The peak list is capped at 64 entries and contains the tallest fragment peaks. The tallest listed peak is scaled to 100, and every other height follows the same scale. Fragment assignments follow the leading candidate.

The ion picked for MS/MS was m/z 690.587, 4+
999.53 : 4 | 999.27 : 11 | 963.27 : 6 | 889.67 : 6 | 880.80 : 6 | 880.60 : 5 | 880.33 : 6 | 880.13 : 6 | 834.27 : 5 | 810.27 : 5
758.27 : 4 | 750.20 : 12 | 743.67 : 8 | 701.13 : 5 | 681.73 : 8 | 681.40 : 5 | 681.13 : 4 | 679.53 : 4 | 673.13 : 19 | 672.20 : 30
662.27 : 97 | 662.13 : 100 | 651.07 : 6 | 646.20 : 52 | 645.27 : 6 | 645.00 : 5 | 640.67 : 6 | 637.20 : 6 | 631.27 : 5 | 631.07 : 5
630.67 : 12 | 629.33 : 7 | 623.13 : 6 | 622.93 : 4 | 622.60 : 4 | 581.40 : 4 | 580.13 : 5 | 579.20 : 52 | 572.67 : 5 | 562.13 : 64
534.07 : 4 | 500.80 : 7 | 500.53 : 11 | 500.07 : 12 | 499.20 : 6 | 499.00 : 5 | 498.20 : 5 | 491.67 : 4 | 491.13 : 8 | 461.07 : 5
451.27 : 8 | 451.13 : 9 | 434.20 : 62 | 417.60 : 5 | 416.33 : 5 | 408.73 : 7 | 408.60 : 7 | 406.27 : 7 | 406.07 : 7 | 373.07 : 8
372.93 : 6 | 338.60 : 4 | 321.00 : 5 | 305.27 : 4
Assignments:
y8	999.53
y8 2+	500.53
y10 2+ +NM(ox)	630.67
y12 2+ +IL	743.67
b10 2+	750.20
Match: (tmtpro)-DQQSAFYEILNM(ox)PNLNEEQR
Estimated confidence: 90%
Competing matches: none in contention
PTMs: a TMTpro tag on the N-terminus and oxidation on M12; Formula: C112[13C]7H184N30[15N]2O41S; Calculated mass: 2758.3193 Da; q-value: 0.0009; Protein's organism: Staphylococcus aureus; Precursor neutral mass: 2758.319 Da; Order not shown by the fragments: D1-E8, N11-M12, P13-R20

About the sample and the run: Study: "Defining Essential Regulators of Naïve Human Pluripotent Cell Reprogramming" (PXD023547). The sample is from Homo sapiens. Recorded for this sample: material: pluripotent stem cell chromatin; extract: anti-PCGF3+5 chromatin immunoprecipitation (RIME). The digest was prepared with trypsin. The instrument was Orbitrap Fusion Lumos, and the fragmentation method was CID. MS2 resolution: low (0.5 m/z tolerance).